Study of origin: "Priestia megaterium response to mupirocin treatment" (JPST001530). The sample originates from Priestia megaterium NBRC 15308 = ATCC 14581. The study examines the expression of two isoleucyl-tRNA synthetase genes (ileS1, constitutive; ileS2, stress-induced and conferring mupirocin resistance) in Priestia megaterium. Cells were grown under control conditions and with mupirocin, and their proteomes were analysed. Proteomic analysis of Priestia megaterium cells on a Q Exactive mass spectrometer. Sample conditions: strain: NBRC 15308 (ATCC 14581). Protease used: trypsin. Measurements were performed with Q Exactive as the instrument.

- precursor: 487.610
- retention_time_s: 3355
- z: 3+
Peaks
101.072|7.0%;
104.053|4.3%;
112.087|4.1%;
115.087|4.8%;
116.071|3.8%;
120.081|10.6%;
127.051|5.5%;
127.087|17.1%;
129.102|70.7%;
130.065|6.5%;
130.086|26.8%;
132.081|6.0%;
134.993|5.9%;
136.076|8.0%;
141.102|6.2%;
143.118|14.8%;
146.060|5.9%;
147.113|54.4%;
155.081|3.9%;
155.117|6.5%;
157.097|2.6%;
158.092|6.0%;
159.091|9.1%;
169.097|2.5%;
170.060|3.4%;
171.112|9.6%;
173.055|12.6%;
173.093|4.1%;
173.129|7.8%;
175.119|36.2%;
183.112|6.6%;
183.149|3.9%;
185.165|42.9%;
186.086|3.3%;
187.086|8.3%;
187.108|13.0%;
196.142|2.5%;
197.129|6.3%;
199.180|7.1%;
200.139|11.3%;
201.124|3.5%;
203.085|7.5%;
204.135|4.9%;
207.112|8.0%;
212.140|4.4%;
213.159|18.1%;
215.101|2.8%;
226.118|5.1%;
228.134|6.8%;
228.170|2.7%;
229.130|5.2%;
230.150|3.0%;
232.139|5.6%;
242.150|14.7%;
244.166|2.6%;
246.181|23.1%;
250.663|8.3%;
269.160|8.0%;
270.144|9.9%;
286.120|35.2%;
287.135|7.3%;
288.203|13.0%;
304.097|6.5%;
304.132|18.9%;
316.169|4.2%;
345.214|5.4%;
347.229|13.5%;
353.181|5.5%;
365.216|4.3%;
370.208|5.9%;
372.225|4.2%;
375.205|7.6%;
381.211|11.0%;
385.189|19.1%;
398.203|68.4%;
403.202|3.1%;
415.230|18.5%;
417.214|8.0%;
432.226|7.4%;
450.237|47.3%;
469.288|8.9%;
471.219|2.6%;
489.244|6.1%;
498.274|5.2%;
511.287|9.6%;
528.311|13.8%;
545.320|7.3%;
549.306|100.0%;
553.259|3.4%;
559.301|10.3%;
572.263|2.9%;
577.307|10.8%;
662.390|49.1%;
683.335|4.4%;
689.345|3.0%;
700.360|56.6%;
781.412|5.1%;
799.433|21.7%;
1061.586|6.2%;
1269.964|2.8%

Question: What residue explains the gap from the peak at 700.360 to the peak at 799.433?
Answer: The residue matching the gap of 99.073 is valine (V), residue mass 99.068.

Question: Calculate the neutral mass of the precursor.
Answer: Result 1459.808 Da; calc: (m/z − 1.00728) × 3.

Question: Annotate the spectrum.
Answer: 147.113 [y1+ +K] | 246.181 [y2+ +V] | 347.229 [y3+ +T] | 450.237 [y4+ +C] | 549.306 [y5+ +V] | 662.390 [y6+ +I] | 230.150 [b2+ +KT] | 415.230 [b4+ +AN] | 528.311 [b5+ +I] | 700.360 [b7+ +GD] | 799.433 [b8+ +V] | 129.102 [y1-H2O+] | 130.086 [y1-NH3+] | 228.170 [y2-H2O+] | 432.226 [y4-H2O+] | 372.225 [y7-H2O++] | 212.140 [b2-H2O+] | 398.203 [b4-NH3+] | 511.287 [b5-NH3+] | 683.335 [b7-NH3+] | 781.412 [b8-H2O+] | 143.118 [IG-CO internal] | 155.081 [TA-H2O internal] | 158.092 [AN-CO internal] | 171.112 [IG internal] | 173.055 [GD internal] | 173.093 [TA internal] | 173.129 [TV-CO internal] | 183.112 [TV-H2O internal] | 185.165 [VI-CO internal] | 186.086 [AN internal] | 187.108 [DV-CO internal] | 200.139 [NI-CO internal] | 201.124 [TV internal] | 203.085 [VC internal] | 213.159 [VI internal] | 215.101 [DV internal] | 228.134 [NI internal] | 286.120 [VCT-H2O internal] | 287.135 [TAN internal] | 304.132 [VCT internal] | 316.169 [IVC internal] | 403.202 [VCTV internal] | 417.214 [IVCT internal]

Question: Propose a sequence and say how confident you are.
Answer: KTANIGDVIVCTVK (almost certain, 99%)

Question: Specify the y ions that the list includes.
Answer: y1, y2, y3, y4, y5 and y6.

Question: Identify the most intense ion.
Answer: You are looking at y5+ at m/z 549.306, which corresponds to the last 5 residues (VCTVK), charge 1+.

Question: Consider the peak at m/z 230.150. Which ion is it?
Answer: Assignment for m/z 230.150: b2+, i.e. the first 2 residues (KT), charge 1+.